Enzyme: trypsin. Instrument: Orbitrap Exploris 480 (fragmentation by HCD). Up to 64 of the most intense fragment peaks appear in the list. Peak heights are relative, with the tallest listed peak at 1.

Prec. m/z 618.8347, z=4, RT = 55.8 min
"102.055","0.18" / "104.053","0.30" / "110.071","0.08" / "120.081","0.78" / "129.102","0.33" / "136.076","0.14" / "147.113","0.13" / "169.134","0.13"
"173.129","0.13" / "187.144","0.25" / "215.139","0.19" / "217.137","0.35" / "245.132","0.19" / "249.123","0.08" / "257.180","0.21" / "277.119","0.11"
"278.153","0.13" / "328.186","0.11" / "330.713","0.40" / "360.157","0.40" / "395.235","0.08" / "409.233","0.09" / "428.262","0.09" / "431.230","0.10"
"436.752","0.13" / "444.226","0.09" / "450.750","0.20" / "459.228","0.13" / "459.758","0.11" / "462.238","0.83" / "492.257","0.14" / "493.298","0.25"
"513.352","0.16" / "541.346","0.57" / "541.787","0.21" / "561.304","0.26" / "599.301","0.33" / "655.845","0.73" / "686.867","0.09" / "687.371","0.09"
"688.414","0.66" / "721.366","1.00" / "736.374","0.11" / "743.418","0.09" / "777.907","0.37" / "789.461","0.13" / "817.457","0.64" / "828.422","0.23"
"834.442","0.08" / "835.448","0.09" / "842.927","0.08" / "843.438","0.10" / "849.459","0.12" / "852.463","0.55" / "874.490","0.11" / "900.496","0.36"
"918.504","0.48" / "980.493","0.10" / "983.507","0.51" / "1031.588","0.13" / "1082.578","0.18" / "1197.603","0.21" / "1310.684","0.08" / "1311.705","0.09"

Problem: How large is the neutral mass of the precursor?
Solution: Mass (neutral) 2471.310 Da, computed as (m/z − 1.00728) × 4.

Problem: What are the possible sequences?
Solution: ALRSIFETLMLDVMYKVPSMK - very high, 99%

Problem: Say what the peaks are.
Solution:
147.113  y1 +K
278.153  y2 +M
462.238  y4 +PS
561.304  y5 +V
852.463  y7 +YK
983.507  y8 +M
492.257  y8^2+
1082.578  y9 +V
541.787  y9^2+
1197.603  y10 +D
599.301  y10^2+
1310.684  y11 +L
655.845  y11^2+
721.366  y12^2+ +M
777.907  y13^2+ +L
428.262  b4
541.346  b5 +I
688.414  b6 +F
817.457  b7 +E
409.233  b7^2+
918.504  b8 +T
459.758  b8^2+
1031.588  b9 +L
129.102  y1-H2O
444.226  y4-H2O
835.448  y7-NH3
900.496  b8-H2O
450.750  b8-H2O^2+
686.867  b12-H2O^2+
513.352  a5
789.461  a7
187.144  TL-CO internal
215.139  TL internal
217.137  LM-CO internal
245.132  LM internal
249.123  FE-CO internal
277.119  FE internal
328.186  LDV internal
360.157  MLD internal
459.228  MLDV internal
102.055  imm E
104.053  imm M
120.081  imm F
136.076  imm Y
687.371  b12-H2O^2+ isotope

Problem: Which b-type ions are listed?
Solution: b4, b5, b6, b7, b8 and b9.

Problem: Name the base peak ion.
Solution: m/z 721.366 is labelled y12^2+, which refers to the last 12 residues (MLDVMYKVPSMK), charge 2+.

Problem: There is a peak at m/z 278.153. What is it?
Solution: Peak m/z 278.153 -> y2: the last 2 residues (MK), charge 1+.